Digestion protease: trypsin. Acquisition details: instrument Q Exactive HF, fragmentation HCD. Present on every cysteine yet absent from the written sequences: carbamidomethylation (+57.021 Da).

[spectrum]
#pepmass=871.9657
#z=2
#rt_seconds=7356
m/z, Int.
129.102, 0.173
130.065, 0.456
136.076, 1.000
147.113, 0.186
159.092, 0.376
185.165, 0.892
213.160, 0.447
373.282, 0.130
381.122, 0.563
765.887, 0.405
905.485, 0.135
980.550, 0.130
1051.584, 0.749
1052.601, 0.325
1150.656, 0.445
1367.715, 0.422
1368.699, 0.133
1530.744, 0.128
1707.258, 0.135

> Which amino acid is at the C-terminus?
The residue is lysine (K).

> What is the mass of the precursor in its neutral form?
First m/z − 1.00728, then × 2: 1741.917 Da.

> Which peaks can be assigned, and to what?
147.113: y1 +K
373.282: y3 +LL
980.550: y8
1051.584: y9 +A
1150.656: y10 +V
1367.715: y12 +GC
765.887: y13²⁺ +Y
213.160: b2 +LV
129.102: y1-H2O
185.165: a2
381.122: internal YGC
136.076: imm(Y)

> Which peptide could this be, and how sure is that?
LVYGCVAQEVNHLLK, very high, 99%

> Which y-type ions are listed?
y1, y3, y8, y9, y10, y12 and y13.

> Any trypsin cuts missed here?
No, none.

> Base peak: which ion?
Assignment for m/z 136.076: imm(Y), i.e. the immonium ion of tyrosine.

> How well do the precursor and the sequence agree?
m/z (calc) = 871.9665; error = -1.0 ppm.